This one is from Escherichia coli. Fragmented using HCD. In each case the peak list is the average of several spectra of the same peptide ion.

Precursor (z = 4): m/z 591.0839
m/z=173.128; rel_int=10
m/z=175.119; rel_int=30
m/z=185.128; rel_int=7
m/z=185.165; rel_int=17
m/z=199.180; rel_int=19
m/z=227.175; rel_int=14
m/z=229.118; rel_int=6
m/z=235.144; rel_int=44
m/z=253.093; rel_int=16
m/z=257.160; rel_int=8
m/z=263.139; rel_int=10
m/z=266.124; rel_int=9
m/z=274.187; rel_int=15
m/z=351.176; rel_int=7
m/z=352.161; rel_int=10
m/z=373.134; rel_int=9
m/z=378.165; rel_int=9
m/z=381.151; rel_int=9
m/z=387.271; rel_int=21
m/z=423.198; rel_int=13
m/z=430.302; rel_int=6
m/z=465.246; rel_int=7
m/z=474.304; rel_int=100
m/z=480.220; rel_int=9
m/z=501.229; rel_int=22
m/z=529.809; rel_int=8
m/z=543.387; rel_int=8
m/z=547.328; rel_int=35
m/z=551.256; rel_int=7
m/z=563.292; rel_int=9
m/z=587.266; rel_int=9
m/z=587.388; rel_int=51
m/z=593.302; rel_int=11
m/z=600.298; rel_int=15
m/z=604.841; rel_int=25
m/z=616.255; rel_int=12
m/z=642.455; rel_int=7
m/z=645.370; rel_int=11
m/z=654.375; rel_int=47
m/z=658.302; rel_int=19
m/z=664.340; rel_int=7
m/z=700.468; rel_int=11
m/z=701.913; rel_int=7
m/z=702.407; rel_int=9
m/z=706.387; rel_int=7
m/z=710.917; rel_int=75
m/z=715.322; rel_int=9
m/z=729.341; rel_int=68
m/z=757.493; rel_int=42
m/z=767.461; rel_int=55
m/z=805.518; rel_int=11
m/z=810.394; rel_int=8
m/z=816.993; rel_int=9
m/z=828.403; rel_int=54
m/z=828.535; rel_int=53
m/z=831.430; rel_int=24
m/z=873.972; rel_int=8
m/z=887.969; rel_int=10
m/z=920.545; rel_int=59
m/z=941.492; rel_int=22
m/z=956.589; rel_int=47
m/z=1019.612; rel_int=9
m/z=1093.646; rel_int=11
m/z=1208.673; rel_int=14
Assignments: y(1) = 175.12; int LL-CO = 199.18; int LL = 227.18; b(2) = 229.12; int DH = 253.09; y(2)-NH3 = 257.16; int HQ = 266.12; y(2) = 274.19; int VDH = 352.16; int N[+0.9840]DAA = 373.13; int DHQ = 381.15; y(3) = 387.27; int LVDH = 465.25; y(4) = 474.30; int VDHQ = 480.22; y(10)^2 = 547.33; b(5) = 587.27; y(5) = 587.39; y(11)^2 = 604.84; y(12)-H2O^2 = 645.37; y(12)^2 = 654.38; b(6) = 658.30; y(6) = 700.47; y(13)-H2O^2 = 701.91; y(13)-NH3^2 = 702.41; y(13)^2 = 710.92; b(7) = 729.34; y(7) = 757.49; y(14)^2 = 767.46; b(8)-H2O = 810.39; y(15)^2 = 816.99; b(8) = 828.40; y(8) = 828.54; b(16)^2 = 831.43; b(17)^2 = 887.97; b(9) = 941.49; y(9) = 956.59; y(10) = 1093.65; y(11) = 1208.67
Peptide candidates:
* LDKN[+0.9840]DAAVLLVDHQAGLLSLVR [99%]
PTMs: deamidation on N4 | Intensity explained: 75% | Protein match: Probable hydrolase YcaC (ycaC, P21367) | Species: Escherichia coli